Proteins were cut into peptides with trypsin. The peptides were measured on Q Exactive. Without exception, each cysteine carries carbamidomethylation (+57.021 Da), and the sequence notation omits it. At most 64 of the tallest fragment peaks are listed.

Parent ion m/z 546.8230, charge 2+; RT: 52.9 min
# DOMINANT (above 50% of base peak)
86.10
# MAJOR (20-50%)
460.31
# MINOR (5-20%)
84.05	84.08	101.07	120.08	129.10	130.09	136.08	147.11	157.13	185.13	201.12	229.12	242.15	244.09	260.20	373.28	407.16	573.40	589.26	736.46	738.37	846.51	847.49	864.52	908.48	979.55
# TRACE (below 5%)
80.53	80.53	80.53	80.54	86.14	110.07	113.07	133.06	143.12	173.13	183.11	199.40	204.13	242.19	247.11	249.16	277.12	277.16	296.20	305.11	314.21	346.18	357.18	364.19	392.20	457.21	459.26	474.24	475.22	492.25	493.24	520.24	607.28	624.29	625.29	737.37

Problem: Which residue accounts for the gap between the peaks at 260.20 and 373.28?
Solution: They sit 113.08 apart, and that matches leucine or isoleucine (L/I) (residue mass 113.08).

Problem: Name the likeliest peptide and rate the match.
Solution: IDQYISILK [fairly confident]

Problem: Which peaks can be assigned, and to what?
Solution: imm(L/I) (86.10), y4 (460.31), y8 (979.55), a2 (201.12), y6 (736.46), y2 (260.20), imm(Q) (101.07), y1 (147.11), y1-H2O (129.10), y5 (573.40), internal-DQ (244.09), imm(K-NH3) (84.08), imm(Y) (136.08), imm(Q-NH3) (84.05), y7-NH3 (847.49), y7-H2O (846.51), internal-DQY (407.16), b2 (229.12), y1-NH3 (130.09), y7 (864.52), y3 (373.28), internal-YIS (364.19), internal-YIS-H2O (346.18), b3 (357.18), b4 (520.24), internal-ISI-H2O (296.20), a4 (492.25), internal-ISI (314.21), internal-YI-CO (249.16), internal-YI (277.16), y2-H2O (242.19)
Probably mixed in: ALGIIMTGMGK/2 at m/z 546.30, with b2 (185.13), y2 (204.13), b3 (242.15), y4 (392.20), y5 (493.24), y6 (624.29), y7 (737.37)